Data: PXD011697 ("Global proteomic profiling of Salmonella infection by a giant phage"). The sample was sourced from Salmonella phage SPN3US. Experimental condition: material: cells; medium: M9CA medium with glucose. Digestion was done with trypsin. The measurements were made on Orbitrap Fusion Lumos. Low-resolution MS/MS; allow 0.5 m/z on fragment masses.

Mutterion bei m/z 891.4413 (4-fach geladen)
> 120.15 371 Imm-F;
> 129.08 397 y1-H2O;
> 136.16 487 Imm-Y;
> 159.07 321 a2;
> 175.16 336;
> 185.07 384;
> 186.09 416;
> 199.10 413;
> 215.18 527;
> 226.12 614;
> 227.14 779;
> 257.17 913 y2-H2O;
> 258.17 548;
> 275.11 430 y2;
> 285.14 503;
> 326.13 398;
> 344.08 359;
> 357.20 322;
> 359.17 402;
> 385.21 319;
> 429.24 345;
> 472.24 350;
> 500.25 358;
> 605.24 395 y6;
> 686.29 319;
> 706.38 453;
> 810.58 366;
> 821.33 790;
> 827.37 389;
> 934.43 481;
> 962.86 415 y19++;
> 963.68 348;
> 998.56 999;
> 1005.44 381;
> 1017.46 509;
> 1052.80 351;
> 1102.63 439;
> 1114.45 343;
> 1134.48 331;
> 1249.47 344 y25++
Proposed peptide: VSDTAATVTGYADTTIALD(me)NSTFKASATGLGGTDQK, very low / VSDTAATVTGYADTTIALDNSTFK(me)ASATGLGGTDQK, very low
Positional isomers that this scan does not fully resolve.